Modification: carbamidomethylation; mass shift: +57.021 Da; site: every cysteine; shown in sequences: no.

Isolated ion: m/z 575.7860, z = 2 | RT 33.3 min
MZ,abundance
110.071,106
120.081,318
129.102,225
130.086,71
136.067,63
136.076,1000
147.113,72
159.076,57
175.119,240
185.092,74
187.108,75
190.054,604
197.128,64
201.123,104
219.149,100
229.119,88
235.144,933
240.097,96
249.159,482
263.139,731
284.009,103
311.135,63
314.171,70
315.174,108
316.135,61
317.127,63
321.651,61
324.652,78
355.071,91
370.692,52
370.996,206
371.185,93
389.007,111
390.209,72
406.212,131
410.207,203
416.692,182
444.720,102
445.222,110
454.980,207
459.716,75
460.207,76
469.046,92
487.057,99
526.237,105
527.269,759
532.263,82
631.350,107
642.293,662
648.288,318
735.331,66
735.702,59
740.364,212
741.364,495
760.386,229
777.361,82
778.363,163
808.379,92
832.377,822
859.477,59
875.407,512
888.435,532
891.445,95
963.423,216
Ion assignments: y1 = 175.119 | y3 = 390.209 | y4 = 527.269 | y5 = 642.293 | y5++ = 321.651 | y6 = 741.364 | y6++ = 371.185 | y7 = 888.435 | y7++ = 444.720 | b2 = 263.139 | b3 = 410.207 | b7 = 875.407 | a2 = 235.144 | imm(H) = 110.071 | imm(F) = 120.081 | imm(Y) = 136.076 | y7++ isotope = 445.222
Rank 1: VYFVN[Deamidated]HNTR
Confidence: 99%
PTMs: deamidation on N5; Chemical formula: C52H75N15O15; Calculated mass: 1149.5567 Da; Precursor mass error: +0.6 ppm; Intensity explained: 51%; Bond coverage: 7 of 8; Protein: E3 ubiquitin-protein ligase Itchy homolog (ITCH, Q96J02); Location: 454-462; Species: Homo sapiens; Observed mass: 1149.557 Da

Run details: In terms of species, the sample is from Homo sapiens. The proteins underwent trypsin digestion. Frag. method: HCD.